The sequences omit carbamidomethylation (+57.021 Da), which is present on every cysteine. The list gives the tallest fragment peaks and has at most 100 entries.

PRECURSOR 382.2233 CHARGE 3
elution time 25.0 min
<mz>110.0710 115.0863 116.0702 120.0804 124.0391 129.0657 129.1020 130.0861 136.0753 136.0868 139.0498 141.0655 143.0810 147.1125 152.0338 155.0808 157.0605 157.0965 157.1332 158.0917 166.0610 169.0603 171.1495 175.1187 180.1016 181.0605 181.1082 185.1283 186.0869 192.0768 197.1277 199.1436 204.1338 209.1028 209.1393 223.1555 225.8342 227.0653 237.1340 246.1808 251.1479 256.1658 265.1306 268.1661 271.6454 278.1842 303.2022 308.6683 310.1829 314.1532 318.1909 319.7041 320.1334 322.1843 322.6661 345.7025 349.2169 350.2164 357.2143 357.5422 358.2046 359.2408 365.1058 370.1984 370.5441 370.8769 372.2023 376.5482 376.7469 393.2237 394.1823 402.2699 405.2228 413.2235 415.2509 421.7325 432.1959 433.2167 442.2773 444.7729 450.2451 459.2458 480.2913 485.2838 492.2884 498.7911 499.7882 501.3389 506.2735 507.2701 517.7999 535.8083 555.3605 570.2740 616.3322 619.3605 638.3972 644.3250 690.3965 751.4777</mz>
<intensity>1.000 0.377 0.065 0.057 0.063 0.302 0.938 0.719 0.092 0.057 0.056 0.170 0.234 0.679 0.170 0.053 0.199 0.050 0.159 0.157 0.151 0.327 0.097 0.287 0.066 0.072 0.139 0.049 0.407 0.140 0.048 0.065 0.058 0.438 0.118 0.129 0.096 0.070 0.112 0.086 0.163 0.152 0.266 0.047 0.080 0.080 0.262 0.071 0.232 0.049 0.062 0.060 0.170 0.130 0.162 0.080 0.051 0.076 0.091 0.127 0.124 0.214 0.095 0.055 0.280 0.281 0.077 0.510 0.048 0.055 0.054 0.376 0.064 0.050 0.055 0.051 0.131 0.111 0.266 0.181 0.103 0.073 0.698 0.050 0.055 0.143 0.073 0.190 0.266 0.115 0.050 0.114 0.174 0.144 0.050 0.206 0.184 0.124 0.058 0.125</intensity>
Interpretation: GQAHIHVVGVK, probability 0.99
Modifications: none | Mass error: -2.8 ppm | Backbone bonds with an ion: 9 of 10 | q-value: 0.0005 | Neutral mass: 1143.648 Da | Order taken from the database: G1-Q2
Peak identities: 110.0710 -> H immonium; 129.1020 -> y1-H2O; 130.0861 -> y1-NH3; 480.2913 -> y9²⁺; 147.1125 -> y1; 376.5482 -> parent-NH3³⁺; 209.1028 -> internal AH; 186.0869 -> b2; 402.2699 -> y4; 169.0603 -> b2-NH3; 303.2022 -> y3; 501.3389 -> y5; 638.3972 -> y6; 444.7729 -> y8²⁺; 251.1479 -> internal HI; 322.6661 -> b6²⁺; 158.0917 -> a2; 256.1658 -> internal VVG; 181.1082 -> internal AH-CO; 322.1843 -> internal AHI; 223.1555 -> internal HI-CO; 751.4777 -> y7; 644.3250 -> b6; 209.1393 -> internal HV-CO; 507.2701 -> b5; 535.8083 -> y10-NH3²⁺; 237.1340 -> internal HV; 450.2451 -> b9²⁺; 171.1495 -> internal VV-CO; 246.1808 -> y2; 372.2023 -> b7²⁺; 350.2164 -> internal IHV; 459.2458 -> internal AHIH; 199.1436 -> internal VV; 319.7041 -> y6²⁺; 393.2237 -> internal HVVG; 394.1823 -> b4; 421.7325 -> b8²⁺; 616.3322 -> a6; 413.2235 -> b8-NH3²⁺; 157.0965 -> internal VG; 314.1532 -> b6-NH3²⁺

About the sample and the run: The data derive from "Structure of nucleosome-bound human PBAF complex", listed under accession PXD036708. The sample under study is from Homo sapiens. Sample details: strain: Expi293F; material: purified recombinant PBAF complex bound to acetylated nucleosome; treatment: DSS cross-linking with ADP-BeF3. Digestion: trypsin. Recorded with HCD fragmentation (instrument: Q Exactive).